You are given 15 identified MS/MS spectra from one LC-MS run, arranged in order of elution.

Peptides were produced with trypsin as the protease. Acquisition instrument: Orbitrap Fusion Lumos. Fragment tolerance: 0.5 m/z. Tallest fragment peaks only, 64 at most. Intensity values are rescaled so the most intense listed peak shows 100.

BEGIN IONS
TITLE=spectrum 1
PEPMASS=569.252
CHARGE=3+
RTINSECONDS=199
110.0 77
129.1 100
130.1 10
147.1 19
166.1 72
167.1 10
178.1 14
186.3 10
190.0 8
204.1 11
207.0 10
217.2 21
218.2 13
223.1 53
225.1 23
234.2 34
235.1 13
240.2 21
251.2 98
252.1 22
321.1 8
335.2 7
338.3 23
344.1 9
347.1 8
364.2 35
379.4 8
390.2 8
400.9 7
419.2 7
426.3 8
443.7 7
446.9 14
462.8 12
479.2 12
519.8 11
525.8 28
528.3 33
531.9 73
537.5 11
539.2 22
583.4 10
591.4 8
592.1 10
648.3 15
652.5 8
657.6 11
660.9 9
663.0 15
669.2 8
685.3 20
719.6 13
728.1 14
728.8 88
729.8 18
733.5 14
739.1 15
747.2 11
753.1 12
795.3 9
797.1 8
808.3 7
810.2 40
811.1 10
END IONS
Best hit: IHSGEKPFGC(+57.02)NDC(+57.02)GK, probability 99%
Interpreted peaks:
147.1  y1 +K
204.1  y2 +G
364.2  y3 +C(+57.02)
479.2  y4 +D
240.2  y4^2
810.2  y7 +GC(+57.02)N
797.1  y14^2
531.9  y14^3
251.2  b2 +IH
338.3  b3 +S
652.5  b6 +GEK
129.1  y1-H2O
347.1  y3-NH3
663.0  b12-H2O^2
223.1  a2
110.0  H immonium
811.1  y7 M+1

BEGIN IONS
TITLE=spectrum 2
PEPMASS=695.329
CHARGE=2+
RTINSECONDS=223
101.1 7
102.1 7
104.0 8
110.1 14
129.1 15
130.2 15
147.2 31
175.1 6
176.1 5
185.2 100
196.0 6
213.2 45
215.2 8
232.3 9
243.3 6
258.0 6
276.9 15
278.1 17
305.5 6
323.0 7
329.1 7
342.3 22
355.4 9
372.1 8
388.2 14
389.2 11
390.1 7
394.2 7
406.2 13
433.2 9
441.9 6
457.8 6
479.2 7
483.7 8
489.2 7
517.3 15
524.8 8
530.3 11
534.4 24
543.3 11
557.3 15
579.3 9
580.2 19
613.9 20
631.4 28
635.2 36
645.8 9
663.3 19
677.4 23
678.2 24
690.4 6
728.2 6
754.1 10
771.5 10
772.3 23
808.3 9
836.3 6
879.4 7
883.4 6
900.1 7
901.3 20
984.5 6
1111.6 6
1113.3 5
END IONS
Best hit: VLEM(+15.99)EHTQQMK, probability 99%
Interpreted peaks:
147.2  y1 +K
278.1  y2 +M
406.2  y3 +Q
534.4  y4 +Q
635.2  y5 +T
772.3  y6 +H
901.3  y7 +E
524.8  y8^2 +M(+15.99)
645.8  y10^2 +LE
213.2  b2 +VL
342.3  b3 +E
489.2  b4 +M(+15.99)
984.5  b8
129.1  y1-H2O
388.2  y3-H2O
517.3  y4-NH3
883.4  y7-H2O
185.2  a2
104.0  M immonium
110.1  H immonium

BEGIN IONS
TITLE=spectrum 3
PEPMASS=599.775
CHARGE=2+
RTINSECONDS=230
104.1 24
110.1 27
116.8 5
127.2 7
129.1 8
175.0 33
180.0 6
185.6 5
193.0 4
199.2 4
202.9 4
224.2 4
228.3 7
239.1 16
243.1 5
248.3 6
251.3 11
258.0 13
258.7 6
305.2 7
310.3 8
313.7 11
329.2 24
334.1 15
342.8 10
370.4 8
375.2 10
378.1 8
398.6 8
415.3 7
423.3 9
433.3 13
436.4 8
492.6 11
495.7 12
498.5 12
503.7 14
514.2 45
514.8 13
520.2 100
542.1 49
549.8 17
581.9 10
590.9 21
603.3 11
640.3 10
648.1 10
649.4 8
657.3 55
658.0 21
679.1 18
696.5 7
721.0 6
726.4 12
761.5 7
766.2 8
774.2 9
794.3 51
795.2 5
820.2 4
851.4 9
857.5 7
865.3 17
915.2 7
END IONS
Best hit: SDMAHHPTFR, probability 99%
Interpreted peaks:
423.3  y3 +TFR
520.2  y4 +P
657.3  y5 +H
329.2  y5^2
794.3  y6 +H
865.3  y7 +A
433.3  y7^2
202.9  b2 +SD
334.1  b3 +M
542.1  b5 +AH
679.1  b6 +H
640.3  y5-NH3
175.0  y1 or a2
590.9  precursor-H2O^2
104.1  M immonium
110.1  H immonium
795.2  y6 M+1

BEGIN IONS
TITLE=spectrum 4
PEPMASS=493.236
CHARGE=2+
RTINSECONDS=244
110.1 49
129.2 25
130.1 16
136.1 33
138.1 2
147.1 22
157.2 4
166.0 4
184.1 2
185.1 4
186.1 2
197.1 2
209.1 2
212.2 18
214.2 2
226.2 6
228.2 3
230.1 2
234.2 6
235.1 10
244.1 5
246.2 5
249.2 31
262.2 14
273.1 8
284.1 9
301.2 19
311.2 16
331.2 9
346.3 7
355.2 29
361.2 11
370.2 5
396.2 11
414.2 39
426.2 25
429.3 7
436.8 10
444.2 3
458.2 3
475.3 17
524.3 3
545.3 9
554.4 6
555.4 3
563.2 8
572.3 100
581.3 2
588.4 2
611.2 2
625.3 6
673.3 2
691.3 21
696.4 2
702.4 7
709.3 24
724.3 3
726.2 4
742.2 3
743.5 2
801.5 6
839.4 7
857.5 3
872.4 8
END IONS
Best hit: LAQTYM(+15.99)DK, probability 98%
Interpreted peaks:
147.1  y1 +K
262.2  y2 +D
572.3  y4 +YM(+15.99)
673.3  y5 +T
801.5  y6 +Q
872.4  y7 +A
436.8  y7^2
185.1  b2 +LA
414.2  b4 +QT
724.3  b6 +YM(+15.99)
839.4  b7 +D
129.2  y1-H2O
244.1  y2-H2O
396.2  b4-H2O
157.2  a2
696.4  a6
136.1  Y immonium

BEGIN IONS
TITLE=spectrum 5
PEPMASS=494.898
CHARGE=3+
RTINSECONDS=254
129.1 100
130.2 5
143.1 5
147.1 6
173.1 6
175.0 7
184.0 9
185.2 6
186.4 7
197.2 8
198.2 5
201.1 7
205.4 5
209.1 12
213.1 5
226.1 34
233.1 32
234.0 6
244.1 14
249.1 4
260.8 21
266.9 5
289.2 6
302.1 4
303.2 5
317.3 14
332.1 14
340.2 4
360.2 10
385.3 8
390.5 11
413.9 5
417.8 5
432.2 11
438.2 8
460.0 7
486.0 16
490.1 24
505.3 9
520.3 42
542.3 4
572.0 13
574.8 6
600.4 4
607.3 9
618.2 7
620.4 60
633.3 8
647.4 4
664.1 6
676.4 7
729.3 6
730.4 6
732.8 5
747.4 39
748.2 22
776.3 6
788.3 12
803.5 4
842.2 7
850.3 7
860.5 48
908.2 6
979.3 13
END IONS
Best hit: DKPYAC(+57.02)DIC(+57.02)GKR, probability 99%
Interpreted peaks:
175.0  y1 +R
303.2  y2 +K
360.2  y3 +G
520.3  y4 +C(+57.02)
260.8  y4^2
633.3  y5 +I
317.3  y5^2
908.2  y7 +C(+57.02)D
979.3  y8 +A
490.1  y8^2
572.0  y9^2 +Y
620.4  y10^2 +P
244.1  b2 +DK
850.3  b7
226.1  b2-H2O

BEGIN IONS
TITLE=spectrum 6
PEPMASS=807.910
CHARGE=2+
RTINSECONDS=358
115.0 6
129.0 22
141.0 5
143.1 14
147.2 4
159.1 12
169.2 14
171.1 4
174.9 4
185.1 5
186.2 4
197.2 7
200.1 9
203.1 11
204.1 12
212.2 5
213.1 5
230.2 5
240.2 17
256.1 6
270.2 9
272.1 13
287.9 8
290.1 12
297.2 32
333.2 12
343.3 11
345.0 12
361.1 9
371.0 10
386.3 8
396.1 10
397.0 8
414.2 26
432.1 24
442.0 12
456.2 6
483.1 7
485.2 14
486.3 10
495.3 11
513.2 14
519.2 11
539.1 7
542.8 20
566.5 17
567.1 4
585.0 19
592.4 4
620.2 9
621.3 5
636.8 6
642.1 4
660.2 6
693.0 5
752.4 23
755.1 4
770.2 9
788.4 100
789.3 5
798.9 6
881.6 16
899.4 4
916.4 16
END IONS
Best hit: AASDSVPAKPATWEGK, probability 99%
Interpreted peaks:
147.2  y1 +K
204.1  y2 +G
333.2  y3 +E
519.2  y4 +W
620.2  y5 +T
788.4  y7 +PA
916.4  y8 +K
542.8  y10^2 +PA
592.4  y11^2 +V
143.1  b2 +AA
345.0  b4 +SD
432.1  b5 +S
129.0  y1-H2O
899.4  y8-NH3
212.2  b3-H2O
414.2  b5-H2O
513.2  b6-H2O
115.0  a2
798.9  precursor-H2O^2
159.1  W immonium
789.3  y7 M+1

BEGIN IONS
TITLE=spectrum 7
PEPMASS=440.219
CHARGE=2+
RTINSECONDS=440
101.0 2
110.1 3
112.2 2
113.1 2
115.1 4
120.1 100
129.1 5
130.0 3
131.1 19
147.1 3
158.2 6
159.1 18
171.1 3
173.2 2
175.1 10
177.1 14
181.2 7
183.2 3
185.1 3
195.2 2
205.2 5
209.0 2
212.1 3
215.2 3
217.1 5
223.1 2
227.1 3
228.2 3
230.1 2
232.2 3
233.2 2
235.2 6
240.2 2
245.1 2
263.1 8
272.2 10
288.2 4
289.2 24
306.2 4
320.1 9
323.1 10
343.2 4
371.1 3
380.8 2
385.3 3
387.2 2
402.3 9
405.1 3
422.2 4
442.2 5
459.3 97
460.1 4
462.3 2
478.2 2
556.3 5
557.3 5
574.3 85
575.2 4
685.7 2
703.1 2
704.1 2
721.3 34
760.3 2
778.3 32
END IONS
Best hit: TGFDGLGGR, probability 99%
Interpreted peaks:
175.1  y1 +R
232.2  y2 +G
289.2  y3 +G
402.3  y4 +L
459.3  y5 +G
574.3  y6 +D
721.3  y7 +F
778.3  y8 +G
159.1  b2 +TG
306.2  b3 +F
478.2  b5 +DG
158.2  y1-NH3
215.2  y2-NH3
272.2  y3-NH3
385.3  y4-NH3
442.2  y5-NH3
556.3  y6-H2O
760.3  y8-H2O
131.1  a2
120.1  F immonium
575.2  y6 M+1

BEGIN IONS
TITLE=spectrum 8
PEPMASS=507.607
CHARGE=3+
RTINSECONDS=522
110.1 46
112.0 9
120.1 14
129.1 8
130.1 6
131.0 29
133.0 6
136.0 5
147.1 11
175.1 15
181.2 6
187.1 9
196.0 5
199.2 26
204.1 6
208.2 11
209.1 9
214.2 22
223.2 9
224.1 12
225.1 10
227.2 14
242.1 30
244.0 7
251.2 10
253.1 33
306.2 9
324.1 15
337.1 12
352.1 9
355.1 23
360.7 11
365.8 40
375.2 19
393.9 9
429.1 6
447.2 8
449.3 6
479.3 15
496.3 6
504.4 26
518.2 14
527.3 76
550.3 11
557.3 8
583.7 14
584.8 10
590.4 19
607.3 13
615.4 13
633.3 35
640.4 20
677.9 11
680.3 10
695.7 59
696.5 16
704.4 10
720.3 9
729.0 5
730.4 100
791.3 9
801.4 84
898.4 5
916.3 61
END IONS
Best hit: LQLIHDAPEESLR, probability 99%
Interpreted peaks:
175.1  y1 +R
375.2  y3 +SL
253.1  y4^2 +E
633.3  y5 +E
730.4  y6 +P
365.8  y6^2
801.4  y7 +A
916.3  y8 +D
527.3  y9^2 +H
583.7  y10^2 +I
640.4  y11^2 +L
704.4  y12^2 +Q
242.1  b2 +LQ
355.1  b3 +L
720.3  b6 +IHD
360.7  b6^2
615.4  y5-H2O
898.4  y8-H2O
224.1  b2-H2O
214.2  a2
110.1  H immonium

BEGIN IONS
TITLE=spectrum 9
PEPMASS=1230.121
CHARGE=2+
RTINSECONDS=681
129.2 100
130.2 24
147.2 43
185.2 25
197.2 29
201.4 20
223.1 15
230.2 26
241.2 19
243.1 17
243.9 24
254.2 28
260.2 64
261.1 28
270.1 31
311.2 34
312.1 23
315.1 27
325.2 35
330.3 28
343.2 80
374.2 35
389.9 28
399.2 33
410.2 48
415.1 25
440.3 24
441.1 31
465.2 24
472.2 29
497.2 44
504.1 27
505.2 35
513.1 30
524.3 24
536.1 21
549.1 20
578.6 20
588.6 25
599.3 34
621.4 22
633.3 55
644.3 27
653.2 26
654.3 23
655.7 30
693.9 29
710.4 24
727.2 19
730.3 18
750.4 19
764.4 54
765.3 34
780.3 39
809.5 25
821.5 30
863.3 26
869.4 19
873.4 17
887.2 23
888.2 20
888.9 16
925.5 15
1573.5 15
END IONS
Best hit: TKLESLSQVGPVNENVMEEDLK, probability 90%
Interpreted peaks:
147.2  y1 +K
260.2  y2 +L
633.3  y5 +EED
764.4  y6 +M
863.3  y7 +V
230.2  b2 +TK
343.2  b3 +L
472.2  b4 +E
129.2  y1-H2O
243.1  y2-NH3
325.2  b3-H2O
869.4  b8-H2O
315.1  a3
644.3  a6
765.3  y6 M+1

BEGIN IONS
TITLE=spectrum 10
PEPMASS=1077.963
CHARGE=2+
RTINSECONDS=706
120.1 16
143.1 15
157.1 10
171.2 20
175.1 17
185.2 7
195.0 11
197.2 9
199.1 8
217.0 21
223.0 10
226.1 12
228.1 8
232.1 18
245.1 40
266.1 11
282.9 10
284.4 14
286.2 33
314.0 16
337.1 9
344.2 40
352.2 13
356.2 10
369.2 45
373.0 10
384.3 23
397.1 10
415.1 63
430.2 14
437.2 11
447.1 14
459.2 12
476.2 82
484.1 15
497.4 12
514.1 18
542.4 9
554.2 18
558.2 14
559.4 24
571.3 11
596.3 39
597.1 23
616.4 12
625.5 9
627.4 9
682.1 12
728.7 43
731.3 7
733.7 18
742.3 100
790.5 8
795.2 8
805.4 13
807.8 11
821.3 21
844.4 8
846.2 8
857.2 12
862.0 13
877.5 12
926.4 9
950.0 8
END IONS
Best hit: AVDEVFESC(+57.02)FNDHEPFGR, probability 99%
Interpreted peaks:
175.1  y1 +R
232.1  y2 +G
476.2  y4 +PF
742.3  y6 +HE
821.3  y13^2
171.2  b2 +AV
286.2  b3 +D
415.1  b4 +E
514.1  b5 +V
877.5  b8 +FES
157.1  y1-H2O
459.2  y4-NH3
397.1  b4-H2O
143.1  a2
120.1  F immonium

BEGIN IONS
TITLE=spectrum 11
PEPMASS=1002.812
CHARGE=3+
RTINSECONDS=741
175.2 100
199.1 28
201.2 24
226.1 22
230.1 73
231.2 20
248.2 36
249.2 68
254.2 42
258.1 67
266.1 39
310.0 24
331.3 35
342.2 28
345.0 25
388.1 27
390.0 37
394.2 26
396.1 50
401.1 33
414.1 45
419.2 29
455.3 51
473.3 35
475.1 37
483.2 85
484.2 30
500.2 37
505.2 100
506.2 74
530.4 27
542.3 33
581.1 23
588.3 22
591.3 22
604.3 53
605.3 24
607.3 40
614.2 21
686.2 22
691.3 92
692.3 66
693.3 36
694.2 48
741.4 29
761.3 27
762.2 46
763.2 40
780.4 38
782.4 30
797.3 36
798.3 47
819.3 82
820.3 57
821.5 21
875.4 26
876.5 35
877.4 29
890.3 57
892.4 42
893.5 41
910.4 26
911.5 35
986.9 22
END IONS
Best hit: QHFSPLSLLTPC(+57.02)SSASNDSSAQSVSSGVR, probability 90%
Interpreted peaks:
175.2  y1 +R
331.3  y3 +GV
505.2  y5 +SS
604.3  y6 +V
691.3  y7 +S
819.3  y8 +Q
890.3  y9 +A
266.1  b2 +QH
500.2  b4 +FS
797.3  b7 +PLS
910.4  b8 +L
605.3  y6 M+1

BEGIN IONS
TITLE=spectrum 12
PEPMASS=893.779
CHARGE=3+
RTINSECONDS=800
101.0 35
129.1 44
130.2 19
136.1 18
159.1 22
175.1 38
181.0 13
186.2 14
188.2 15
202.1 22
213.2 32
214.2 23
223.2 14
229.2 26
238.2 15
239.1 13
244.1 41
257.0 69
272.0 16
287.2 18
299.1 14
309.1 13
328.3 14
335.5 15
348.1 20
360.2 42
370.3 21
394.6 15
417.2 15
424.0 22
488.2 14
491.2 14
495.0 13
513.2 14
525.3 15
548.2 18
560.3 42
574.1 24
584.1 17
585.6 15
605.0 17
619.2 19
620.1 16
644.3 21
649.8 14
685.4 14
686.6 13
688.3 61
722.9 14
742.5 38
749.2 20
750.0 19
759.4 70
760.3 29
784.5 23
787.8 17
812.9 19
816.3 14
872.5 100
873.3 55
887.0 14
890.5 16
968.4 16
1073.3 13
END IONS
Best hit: AGQLSYKEDPM(+15.99)GWQSLLAQTVANR, probability 90%
Interpreted peaks:
175.1  y1 +R
360.2  y3 +AN
560.3  y5 +TV
688.3  y6 +Q
759.4  y7 +A
872.5  y8 +L
129.1  b2 +AG
257.0  b3 +Q
370.3  b4 +L
101.0  a2
229.2  a3
136.1  Y immonium
159.1  W immonium
760.3  y7 M+1
873.3  y8 M+1

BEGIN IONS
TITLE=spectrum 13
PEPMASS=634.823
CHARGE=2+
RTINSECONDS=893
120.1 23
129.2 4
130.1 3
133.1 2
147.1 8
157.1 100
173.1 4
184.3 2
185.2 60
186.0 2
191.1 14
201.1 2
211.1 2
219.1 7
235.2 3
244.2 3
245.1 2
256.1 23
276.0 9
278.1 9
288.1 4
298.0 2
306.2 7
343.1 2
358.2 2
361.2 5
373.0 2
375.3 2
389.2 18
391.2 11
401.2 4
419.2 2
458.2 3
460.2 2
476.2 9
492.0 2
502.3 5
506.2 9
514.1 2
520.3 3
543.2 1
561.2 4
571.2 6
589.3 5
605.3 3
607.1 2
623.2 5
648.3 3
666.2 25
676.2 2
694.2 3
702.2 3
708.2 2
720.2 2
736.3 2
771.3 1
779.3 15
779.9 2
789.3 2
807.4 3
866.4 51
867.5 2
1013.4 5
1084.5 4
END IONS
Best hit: AIAFSIC(+57.02)DLMK, probability 99%
Interpreted peaks:
147.1  y1 +K
278.1  y2 +M
391.2  y3 +L
506.2  y4 +D
666.2  y5 +C(+57.02)
779.3  y6 +I
866.4  y7 +S
1013.4  y8 +F
1084.5  y9 +A
185.2  b2 +AI
256.1  b3 +A
648.3  y5-H2O
157.1  a2
375.3  a4
120.1  F immonium
867.5  y7 M+1

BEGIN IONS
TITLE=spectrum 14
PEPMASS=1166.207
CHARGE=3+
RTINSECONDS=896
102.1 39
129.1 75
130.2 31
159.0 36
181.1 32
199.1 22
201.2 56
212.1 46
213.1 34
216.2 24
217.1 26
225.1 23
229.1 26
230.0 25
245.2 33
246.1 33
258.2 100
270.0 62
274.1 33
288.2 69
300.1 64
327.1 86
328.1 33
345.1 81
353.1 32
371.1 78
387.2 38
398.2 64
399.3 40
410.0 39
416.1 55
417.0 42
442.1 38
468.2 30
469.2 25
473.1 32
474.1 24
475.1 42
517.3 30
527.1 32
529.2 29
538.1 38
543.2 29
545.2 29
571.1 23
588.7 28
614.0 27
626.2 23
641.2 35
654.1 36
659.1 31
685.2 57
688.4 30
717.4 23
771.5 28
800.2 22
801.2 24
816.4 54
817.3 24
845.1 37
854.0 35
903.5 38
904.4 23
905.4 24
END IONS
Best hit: GAESAESADAAIMNNDPNFTETIDESKKEWLI, probability 90%
Interpreted peaks:
245.2  y2 +LI
688.4  y5 +KEW
816.4  y6 +K
903.5  y7 +S
129.1  b2 +GA
345.1  b4 +ES
416.1  b5 +A
545.2  b6 +E
327.1  b4-H2O
527.1  b6-H2O
800.2  b9-H2O
159.0  W immonium
817.3  y6 M+1
904.4  y7 M+1

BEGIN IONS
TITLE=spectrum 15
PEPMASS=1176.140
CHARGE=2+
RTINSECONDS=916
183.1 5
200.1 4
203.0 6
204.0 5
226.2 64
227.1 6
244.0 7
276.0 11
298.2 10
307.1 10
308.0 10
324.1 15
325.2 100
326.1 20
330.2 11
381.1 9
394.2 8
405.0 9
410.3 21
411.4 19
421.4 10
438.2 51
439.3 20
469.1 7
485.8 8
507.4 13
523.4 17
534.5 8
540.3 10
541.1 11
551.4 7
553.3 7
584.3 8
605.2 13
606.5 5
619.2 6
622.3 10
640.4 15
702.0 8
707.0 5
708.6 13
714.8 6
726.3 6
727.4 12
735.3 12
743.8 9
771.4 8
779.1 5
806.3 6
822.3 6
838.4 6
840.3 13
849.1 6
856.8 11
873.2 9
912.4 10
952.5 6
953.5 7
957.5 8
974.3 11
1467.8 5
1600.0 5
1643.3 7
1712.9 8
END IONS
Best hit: DSIPQVLLPEEEKLIIEETR, probability 90%
Interpreted peaks:
276.0  y2 +TR
405.0  y3 +E
873.2  y7
743.8  y12^2
856.8  y14^2 +LL
203.0  b2 +DS
541.1  b5 +IPQ
640.4  b6 +V
1467.8  y12-H2O
298.2  b3-H2O
622.3  b6-H2O
735.3  b7-H2O
838.4  a8